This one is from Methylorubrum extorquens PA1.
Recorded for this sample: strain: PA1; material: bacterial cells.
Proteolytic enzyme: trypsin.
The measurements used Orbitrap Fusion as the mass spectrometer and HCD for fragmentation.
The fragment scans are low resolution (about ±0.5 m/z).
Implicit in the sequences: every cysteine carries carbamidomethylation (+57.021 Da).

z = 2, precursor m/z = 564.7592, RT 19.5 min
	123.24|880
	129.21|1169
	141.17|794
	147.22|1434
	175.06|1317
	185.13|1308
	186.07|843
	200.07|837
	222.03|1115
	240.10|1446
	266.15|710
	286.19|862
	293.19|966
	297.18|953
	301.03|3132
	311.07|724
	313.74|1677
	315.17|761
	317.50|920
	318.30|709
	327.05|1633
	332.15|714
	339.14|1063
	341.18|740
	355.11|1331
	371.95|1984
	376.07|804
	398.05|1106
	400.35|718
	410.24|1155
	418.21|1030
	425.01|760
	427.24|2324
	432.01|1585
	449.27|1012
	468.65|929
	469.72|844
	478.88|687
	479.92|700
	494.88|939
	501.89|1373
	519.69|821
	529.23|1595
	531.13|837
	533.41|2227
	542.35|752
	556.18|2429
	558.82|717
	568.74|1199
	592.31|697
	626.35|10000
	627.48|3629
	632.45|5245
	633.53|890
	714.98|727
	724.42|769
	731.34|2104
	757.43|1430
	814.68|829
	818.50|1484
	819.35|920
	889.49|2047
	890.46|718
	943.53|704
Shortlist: {"ANDAMPPAGER": 0.99}
PTMs: none
Calculated mass: 1127.5030 Da
Explained intensity: 33%
Bonds covered: 7 of 10
Residues whose order the peaks leave open: A1-N2, A8-E10
Assigned peaks: y6 626.35, y6 iso1 627.48, b3 301.03, b4 371.95, y6(2+) 313.74, y5 529.23, y4 432.01, y7 757.43, b4-NH3 355.11, y1 175.06, y2-H2O 286.19, y9 943.53